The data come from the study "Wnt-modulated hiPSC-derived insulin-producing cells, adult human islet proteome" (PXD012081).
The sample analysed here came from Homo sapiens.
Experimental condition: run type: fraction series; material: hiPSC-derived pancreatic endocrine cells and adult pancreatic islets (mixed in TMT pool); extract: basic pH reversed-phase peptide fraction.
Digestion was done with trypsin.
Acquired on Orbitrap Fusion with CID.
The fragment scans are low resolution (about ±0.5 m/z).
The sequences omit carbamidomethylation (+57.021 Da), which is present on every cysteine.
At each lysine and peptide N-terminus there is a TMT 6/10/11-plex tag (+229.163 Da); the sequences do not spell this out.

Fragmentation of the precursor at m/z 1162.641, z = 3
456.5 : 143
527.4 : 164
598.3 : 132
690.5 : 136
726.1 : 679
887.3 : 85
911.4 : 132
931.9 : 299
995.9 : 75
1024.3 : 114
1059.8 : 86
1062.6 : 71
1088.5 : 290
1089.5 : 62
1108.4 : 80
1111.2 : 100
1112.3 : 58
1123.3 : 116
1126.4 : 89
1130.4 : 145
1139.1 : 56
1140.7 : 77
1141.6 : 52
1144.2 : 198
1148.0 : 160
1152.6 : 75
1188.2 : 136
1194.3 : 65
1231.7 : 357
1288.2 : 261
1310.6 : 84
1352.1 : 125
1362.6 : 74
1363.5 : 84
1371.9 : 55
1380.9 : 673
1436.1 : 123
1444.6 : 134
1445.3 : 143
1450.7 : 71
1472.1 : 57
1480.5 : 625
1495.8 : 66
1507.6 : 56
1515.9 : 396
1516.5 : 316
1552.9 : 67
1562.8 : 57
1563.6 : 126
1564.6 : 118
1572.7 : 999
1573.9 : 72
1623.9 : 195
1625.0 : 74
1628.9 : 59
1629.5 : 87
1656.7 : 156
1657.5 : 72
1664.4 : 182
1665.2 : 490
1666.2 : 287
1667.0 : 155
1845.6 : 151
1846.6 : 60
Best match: ILAAQGQLSAQGGAQPSVEAPAAPRPTATQLTR, 99%
PTMs: only the fixed ones
Cleavages seen: 18 of 32
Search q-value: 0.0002
Protein match: Mitochondrial glutamate carrier 1 (SLC25A22, Q9H936)
Protein's organism: Homo sapiens
Measured neutral mass: 3484.901 Da
Order not shown by the fragments: G12-A14, P16-E19, P21-A23, P24-R25, P26-T32
Identified fragments: y32++ = 1572.7 | y14++ or y22+++ = 726.1 | y28++ = 1380.9 | y30++ = 1480.5 | y31++ = 1515.9 | y25++ = 1231.7 | y18++ = 931.9 | y22++ = 1088.5 | y26++ = 1288.2 | b15 = 1623.9 | b3 = 527.4 | b32++ = 1656.7 | b2 or b7++ = 456.5 | y24++ = 1188.2 | y13++ = 690.5 | y29++ = 1444.6 | b7 = 911.4 | b4 = 598.3 | y27++ = 1352.1 | y8 = 887.3 | b11 = 1310.6 | y10 = 1140.7 | y23++ = 1152.6 | y19++ = 995.9 | b15 13C = 1625.0 | y13-NH3 = 1362.6 | y14 = 1450.7 | b14 = 1495.8 | y15-NH3 = 1562.8 | y28-H2O++ = 1371.9 | y10 13C = 1141.6